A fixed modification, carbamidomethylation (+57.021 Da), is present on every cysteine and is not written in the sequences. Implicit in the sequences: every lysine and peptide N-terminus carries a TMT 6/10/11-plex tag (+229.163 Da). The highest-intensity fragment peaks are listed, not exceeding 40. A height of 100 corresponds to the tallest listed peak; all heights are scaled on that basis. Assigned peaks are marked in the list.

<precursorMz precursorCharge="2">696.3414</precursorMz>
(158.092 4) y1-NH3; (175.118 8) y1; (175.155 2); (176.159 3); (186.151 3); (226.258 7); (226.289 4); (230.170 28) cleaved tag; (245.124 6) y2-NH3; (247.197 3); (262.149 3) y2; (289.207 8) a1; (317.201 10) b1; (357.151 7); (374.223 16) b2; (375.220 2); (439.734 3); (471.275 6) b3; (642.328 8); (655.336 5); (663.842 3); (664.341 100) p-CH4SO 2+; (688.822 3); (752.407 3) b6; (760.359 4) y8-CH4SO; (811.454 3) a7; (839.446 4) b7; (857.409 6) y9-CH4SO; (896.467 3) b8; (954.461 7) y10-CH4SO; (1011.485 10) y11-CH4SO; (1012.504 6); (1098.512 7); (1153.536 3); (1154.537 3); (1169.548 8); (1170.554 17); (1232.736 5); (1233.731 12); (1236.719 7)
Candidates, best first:
#1 SGPPPSSGM[Oxidation]SSR: 99%
Modified residues: oxidation on M9; Matched intensity: 66%; Backbone bonds with an ion: 8 of 11; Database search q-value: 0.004; Precursor neutral mass: 1390.668 Da; Order not fixed by the main ion series: P4-S6, M9-S10

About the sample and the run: The material is from Homo sapiens. Digestion enzyme: trypsin. Peptides were fragmented with HCD and the spectra were recorded on Orbitrap Fusion.